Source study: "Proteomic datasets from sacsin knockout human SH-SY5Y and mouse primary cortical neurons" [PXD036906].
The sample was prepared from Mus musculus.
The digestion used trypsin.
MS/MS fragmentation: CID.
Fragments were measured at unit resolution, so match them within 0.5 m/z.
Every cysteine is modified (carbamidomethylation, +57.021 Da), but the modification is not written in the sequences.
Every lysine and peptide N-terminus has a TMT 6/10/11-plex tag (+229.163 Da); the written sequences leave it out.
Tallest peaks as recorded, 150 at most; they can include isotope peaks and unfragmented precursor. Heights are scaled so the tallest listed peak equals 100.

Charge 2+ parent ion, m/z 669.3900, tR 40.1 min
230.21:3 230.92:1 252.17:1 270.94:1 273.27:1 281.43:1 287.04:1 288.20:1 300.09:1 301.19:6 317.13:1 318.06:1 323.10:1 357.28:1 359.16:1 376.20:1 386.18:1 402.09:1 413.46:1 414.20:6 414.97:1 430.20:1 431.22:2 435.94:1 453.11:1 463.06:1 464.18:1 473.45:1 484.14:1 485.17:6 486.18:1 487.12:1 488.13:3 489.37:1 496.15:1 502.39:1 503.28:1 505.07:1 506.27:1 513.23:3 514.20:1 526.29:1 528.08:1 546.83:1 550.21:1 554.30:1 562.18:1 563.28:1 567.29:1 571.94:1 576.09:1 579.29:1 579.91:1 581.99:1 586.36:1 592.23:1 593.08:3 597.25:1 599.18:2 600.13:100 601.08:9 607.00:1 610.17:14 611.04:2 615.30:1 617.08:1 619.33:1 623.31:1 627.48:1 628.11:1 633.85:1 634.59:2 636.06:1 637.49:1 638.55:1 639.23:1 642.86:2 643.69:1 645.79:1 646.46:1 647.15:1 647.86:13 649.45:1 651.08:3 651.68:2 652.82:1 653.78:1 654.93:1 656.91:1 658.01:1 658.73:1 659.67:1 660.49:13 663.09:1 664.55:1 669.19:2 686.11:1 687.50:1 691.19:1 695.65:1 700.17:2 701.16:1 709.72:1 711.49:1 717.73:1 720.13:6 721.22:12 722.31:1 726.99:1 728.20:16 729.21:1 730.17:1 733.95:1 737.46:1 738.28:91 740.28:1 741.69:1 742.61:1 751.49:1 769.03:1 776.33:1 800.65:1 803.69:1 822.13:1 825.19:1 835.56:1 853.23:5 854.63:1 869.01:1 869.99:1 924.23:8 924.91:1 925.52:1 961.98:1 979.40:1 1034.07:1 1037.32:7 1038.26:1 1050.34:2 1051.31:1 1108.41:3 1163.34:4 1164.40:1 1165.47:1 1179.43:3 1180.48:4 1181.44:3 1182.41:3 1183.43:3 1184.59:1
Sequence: ALADQPPGALR [very strong, 99%]
Molecular formula: C56[13C]4H101N16[15N]O17; Calculated monoisotopic mass: 1336.7666 Da; Mass error: -0.9 ppm; Explained intensity: 72%; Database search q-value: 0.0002; Protein match: Ncbp2 antisense 2 (head to head) (Ncbp2as2, A0A0J9YTR2); Neutral mass: 1336.765 Da; Order taken from the database: P7-L10
Annotated peaks: 301.19 [b1]; 414.20 [b2]; 485.17 [b3]; 486.18 [b3 isotope]; 513.23 [y5]; 514.20 [y5 isotope]; 593.08 [y6-NH3]; 600.13 [b4]; 601.08 [b4 isotope]; 610.17 [y6]; 611.04 [y6 isotope]; 660.49 [prec-H2O 2+]; 700.17 [a5]; 720.13 [y7-H2O]; 721.22 [y7-NH3]; 722.31 [y7-NH3 isotope]; 728.20 [b5]; 729.21 [b5 isotope]; 738.28 [y7]; 853.23 [y8]; 924.23 [y9]; 1037.32 [y10]; 1038.26 [y10 isotope]; 1163.34 [b10]; 1164.40 [b10 isotope]